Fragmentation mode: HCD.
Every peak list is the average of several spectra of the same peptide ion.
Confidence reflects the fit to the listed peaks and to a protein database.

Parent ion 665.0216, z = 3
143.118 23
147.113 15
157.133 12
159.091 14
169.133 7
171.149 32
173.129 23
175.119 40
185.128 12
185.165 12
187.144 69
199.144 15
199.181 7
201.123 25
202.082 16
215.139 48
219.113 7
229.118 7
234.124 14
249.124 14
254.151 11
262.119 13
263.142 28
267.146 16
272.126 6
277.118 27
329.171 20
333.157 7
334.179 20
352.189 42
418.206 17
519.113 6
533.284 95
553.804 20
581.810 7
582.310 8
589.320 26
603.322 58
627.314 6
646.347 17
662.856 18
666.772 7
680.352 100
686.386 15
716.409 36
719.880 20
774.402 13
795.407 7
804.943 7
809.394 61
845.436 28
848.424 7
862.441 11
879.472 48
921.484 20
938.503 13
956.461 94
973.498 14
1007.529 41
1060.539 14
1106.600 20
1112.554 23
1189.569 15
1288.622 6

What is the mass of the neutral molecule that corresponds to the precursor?
1992.043 Da, i.e. (m/z − 1.00728) × 3.

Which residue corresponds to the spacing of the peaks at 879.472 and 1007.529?
The spacing of 128.057 matches glutamine (Q), whose residue mass is 128.059.

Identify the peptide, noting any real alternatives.
GLVDGLNFAVQYLGKNER (0.99)

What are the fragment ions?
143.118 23 a2
147.113 15 n/a
157.133 12 n/a
159.091 14 n/a
169.133 7 n/a
171.149 32 n/a
173.129 23 n/a
175.119 40 y1
185.128 12 n/a
185.165 12 n/a
187.144 69 n/a
199.144 15 n/a
199.181 7 n/a
201.123 25 n/a
202.082 16 n/a
215.139 48 n/a
219.113 7 n/a
229.118 7 n/a
234.124 14 n/a
249.124 14 n/a
254.151 11 n/a
262.119 13 n/a
263.142 28 n/a
267.146 16 n/a
272.126 6 int(VDG)
277.118 27 n/a
329.171 20 n/a
333.157 7 int(NFA)
334.179 20 int(YLG)
352.189 42 n/a
418.206 17 y3
519.113 6 n/a
533.284 95 n/a
553.804 20 y9 2+
581.810 7 n/a
582.310 8 n/a
589.320 26 y10 2+
603.322 58 y5
627.314 6 n/a
646.347 17 n/a
662.856 18 y11 2+
666.772 7 n/a
680.352 100 n/a
686.386 15 n/a
716.409 36 y6
719.880 20 y12 2+
774.402 13 n/a
795.407 7 n/a
804.943 7 n/a
809.394 61 n/a
845.436 28 n/a
848.424 7 n/a
862.441 11 y15 2+
879.472 48 y7
921.484 20 n/a
938.503 13 n/a
956.461 94 n/a
973.498 14 n/a
1007.529 41 y8
1060.539 14 n/a
1106.600 20 y9
1112.554 23 n/a
1189.569 15 n/a
1288.622 6 n/a

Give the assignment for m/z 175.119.
m/z 175.119 is assigned as y1, that is, the last residue (R), charge 1+.

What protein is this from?
Outer membrane porin F (ompF, P02931), residues 168 to 185.